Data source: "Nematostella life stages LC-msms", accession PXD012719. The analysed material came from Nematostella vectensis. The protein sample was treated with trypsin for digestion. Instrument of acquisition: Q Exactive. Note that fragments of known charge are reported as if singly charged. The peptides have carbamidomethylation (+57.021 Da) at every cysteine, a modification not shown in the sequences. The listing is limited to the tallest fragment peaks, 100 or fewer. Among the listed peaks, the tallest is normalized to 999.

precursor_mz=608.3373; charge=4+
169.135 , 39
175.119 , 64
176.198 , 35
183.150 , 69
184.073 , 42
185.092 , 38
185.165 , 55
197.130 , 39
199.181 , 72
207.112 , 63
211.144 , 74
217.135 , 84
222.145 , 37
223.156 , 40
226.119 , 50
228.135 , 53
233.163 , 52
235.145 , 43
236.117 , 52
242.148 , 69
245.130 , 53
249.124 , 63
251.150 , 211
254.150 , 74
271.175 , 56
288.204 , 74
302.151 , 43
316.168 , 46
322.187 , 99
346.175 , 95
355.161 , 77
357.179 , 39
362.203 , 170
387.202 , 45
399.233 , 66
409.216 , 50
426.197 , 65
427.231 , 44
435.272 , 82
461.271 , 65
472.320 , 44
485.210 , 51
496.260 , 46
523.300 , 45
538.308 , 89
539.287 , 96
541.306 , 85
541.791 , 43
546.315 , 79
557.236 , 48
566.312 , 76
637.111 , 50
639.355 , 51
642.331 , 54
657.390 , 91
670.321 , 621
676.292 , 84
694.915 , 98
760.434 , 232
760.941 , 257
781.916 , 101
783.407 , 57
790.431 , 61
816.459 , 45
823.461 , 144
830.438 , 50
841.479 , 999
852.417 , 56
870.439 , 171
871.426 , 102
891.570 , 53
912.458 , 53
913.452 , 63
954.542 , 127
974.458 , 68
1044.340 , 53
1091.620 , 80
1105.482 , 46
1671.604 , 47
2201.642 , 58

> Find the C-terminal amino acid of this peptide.
Lysine, i.e. K.

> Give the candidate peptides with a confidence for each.
LPAGEAMLQMIAIHLPSPVVSQK
ID confidence: 99%
Alternatives: none in contention

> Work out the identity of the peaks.
a2 183.150; b2 211.144; int PAG 226.119; int AML 316.168; int AIH 322.187; int PAGE 355.161; y3 362.203; int PAGEA 426.197; int IAIH 435.272; y4 461.271; b6 539.287; y10²⁺ 546.315; int PAGEAM 557.236; a7 642.331; y6 657.390; b7 670.321; y13²⁺ 694.915; y14²⁺ 760.434; y14²⁺ iso1 760.941; b8 783.407; y8-H2O 823.461; y8 841.479; y10 1091.620

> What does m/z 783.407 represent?
The m/z 783.407 peak is b8, meaning the first 8 residues (LPAGEAML), charge 1+.